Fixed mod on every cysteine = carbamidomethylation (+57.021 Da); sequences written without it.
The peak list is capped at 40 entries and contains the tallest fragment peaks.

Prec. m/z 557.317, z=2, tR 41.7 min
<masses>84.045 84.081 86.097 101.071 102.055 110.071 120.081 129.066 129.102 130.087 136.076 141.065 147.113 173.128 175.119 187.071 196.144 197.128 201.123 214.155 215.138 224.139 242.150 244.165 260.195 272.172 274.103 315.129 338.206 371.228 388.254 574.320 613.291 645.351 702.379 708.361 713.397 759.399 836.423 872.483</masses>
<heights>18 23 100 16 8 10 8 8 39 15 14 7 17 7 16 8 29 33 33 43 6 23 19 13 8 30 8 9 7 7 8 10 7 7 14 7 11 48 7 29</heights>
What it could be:
#1 QLLGGAGEQLK | 0.99
PTMs: none | Formula: C48H84N14O16 | Explained intensity: 68% | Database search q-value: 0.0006 | Protein: Myosin-14 (MYH14, Q7Z406) | Position in protein: 306-316 | Protein's organism: Homo sapiens | Measured neutral mass: 1112.619 Da | Termini: one end was not made by the enzyme | Order not fixed by the main ion series: Q1-L2, G7-E8
Explained peaks:
- 84.05: imm E-H2O
- 84.08: imm K-NH3
- 86.10: imm L/I
- 101.07: a1
- 102.06: imm E
- 129.07: int(GA)
- 129.10: y1-H2O
- 130.09: y1-NH3
- 147.11: y1
- 187.07: int(GE)
- 214.16: a2
- 224.14: b2-H2O
- 242.15: b2
- 260.20: y2
- 315.13: int(GEQ)
- 338.21: b3-NH3
- 371.23: y3-NH3
- 388.25: y3
- 574.32: y5
- 645.35: y6
- 702.38: y7
- 708.36: b8-H2O
- 759.40: y8
- 836.42: b9-H2O
- 872.48: y9

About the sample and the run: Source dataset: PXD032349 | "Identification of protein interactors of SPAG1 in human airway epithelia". The sample under study is from Homo sapiens. Protein digestion was performed with trypsin. Instrument and fragmentation method: Q Exactive HF, HCD.